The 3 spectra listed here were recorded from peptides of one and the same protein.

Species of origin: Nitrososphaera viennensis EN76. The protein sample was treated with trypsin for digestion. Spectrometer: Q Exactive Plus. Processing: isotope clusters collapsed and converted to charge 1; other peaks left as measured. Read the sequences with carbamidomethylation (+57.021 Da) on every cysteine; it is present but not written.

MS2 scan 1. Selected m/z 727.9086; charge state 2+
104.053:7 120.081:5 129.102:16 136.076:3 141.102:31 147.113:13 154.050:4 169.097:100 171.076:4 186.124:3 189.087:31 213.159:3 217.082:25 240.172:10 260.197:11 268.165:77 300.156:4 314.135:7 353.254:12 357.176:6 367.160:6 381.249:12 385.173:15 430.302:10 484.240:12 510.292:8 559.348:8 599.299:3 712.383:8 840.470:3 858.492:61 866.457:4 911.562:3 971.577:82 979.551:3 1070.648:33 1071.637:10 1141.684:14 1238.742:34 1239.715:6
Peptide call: SEPAVIEGLEGILK (very high, 99%)
Matched peaks:
m/z 129.102: y1-H2O+
m/z 141.102: int PA-CO
m/z 147.113: y1+
m/z 169.097: int PA
m/z 189.087: a2+
m/z 213.159: int VI
m/z 217.082: b2+
m/z 260.197: y2+
m/z 268.165: int PAV
m/z 300.156: int IEG
m/z 314.135: b3+
m/z 357.176: a4+
m/z 367.160: b4-H2O+
m/z 381.249: int PAVI
m/z 385.173: b4+
m/z 430.302: y4+
m/z 484.240: b5+
m/z 510.292: int PAVIE
m/z 559.348: y5+
m/z 858.492: y8+
m/z 971.577: y9+
m/z 1070.648: y10+
m/z 1141.684: y11+
m/z 1238.742: y12+

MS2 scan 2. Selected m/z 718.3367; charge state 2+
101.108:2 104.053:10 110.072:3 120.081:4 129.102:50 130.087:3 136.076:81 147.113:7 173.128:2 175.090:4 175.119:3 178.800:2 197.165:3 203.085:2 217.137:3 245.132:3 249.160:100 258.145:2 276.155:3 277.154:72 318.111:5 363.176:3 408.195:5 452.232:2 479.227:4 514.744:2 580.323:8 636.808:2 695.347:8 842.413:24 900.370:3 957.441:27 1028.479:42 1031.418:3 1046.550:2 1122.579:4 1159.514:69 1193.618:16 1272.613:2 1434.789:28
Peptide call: YLMADFDNYRK (very high, 99%)
Matched peaks:
m/z 101.108: Imm-K
m/z 104.053: Imm-M
m/z 120.081: Imm-F
m/z 129.102: y1-H2O+
m/z 130.087: y1-NH3+
m/z 136.076: Imm-Y
m/z 147.113: y1+
m/z 175.090: int MA-CO
m/z 203.085: int MA
m/z 217.137: int LM-CO
m/z 245.132: int LM
m/z 249.160: a2+
m/z 277.154: b2+
m/z 318.111: int MAD
m/z 408.195: b3+
m/z 479.227: b4+
m/z 514.744: y8++
m/z 580.323: y4+
m/z 636.808: y10++
m/z 695.347: y5+
m/z 842.413: y6+
m/z 957.441: y7+
m/z 1028.479: y8+
m/z 1159.514: y9+
m/z 1272.613: y10+

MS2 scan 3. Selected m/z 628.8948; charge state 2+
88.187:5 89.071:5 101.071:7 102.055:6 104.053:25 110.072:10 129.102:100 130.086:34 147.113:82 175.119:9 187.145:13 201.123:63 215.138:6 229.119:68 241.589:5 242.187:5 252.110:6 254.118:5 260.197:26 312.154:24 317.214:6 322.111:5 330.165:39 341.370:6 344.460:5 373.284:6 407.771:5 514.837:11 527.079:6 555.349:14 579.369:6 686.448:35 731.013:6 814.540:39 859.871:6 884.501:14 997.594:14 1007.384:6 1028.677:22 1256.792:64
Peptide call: VETIKAELLLK (very high, 99%)
Matched peaks:
m/z 102.055: Imm-E
m/z 129.102: y1-H2O+
m/z 130.086: y1-NH3+
m/z 147.113: y1+
m/z 187.145: int TI-CO
m/z 201.123: a2+
m/z 215.138: int TI
m/z 229.119: b2+
m/z 242.187: y2-H2O+
m/z 260.197: y2+
m/z 312.154: b3-H2O+
m/z 330.165: b3+
m/z 373.284: y3+
m/z 407.771: y7++
m/z 514.837: y9++
m/z 579.369: y10++
m/z 686.448: y6+
m/z 814.540: y7+
m/z 884.501: b8+
m/z 997.594: b9+
m/z 1028.677: y9+
m/z 1256.792: precursor+

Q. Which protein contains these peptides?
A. Protein GrpE (grpE, A0A060HU74).

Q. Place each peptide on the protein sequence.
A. YLMADFDNYRK (44-54), VETIKAELLLK (64-74), SEPAVIEGLEGILK (94-107).

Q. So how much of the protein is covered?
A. 36 of the 191 residues, or 19%.